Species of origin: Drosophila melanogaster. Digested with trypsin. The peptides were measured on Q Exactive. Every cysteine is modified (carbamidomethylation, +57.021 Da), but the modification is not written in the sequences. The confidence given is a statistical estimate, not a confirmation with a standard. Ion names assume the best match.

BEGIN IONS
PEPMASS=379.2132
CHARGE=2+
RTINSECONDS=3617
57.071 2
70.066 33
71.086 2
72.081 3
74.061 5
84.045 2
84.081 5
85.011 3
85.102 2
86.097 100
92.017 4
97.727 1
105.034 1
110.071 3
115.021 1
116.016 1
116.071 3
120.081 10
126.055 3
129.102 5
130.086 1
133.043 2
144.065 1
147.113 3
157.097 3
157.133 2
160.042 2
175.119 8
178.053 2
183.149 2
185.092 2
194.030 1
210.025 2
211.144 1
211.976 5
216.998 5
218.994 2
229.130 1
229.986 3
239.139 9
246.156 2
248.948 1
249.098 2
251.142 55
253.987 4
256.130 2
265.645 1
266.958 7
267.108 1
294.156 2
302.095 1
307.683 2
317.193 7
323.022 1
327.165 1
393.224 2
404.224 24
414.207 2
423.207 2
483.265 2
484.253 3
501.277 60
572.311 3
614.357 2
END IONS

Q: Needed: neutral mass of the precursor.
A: 756.412 Da [(m/z − 1.00728) × 2].

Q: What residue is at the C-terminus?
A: Arginine, i.e. R.

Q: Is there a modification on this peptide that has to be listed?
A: Yes (acetylation on the N-terminus).

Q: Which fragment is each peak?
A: 175.12 -> y1, 246.16 -> y2, 317.19 -> y3, 404.22 -> y4, 501.28 -> y5, 251.14 -> y5 2+, 614.36 -> y6, 307.68 -> y6 2+, 144.07 -> b1, 229.13 -> y2-NH3, 483.27 -> y5-H2O, 484.25 -> y5-NH3, 239.14 -> b2-H2O, 116.07 -> a1, 157.10 -> internal PS-CO, 183.15 -> internal LP-CO, 185.09 -> internal PS, 211.14 -> internal LP, 256.13 -> internal PSA, 327.17 -> internal PSAA, 70.07 -> immonium P, 74.06 -> immonium T, 86.10 -> immonium L/I

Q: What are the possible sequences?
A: [Acetyl]-TLPSAAR
Reliability: 0.99
Not ruled out: none

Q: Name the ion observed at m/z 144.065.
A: Identity of m/z 144.065: b1 - the first residue (T), charge 1+.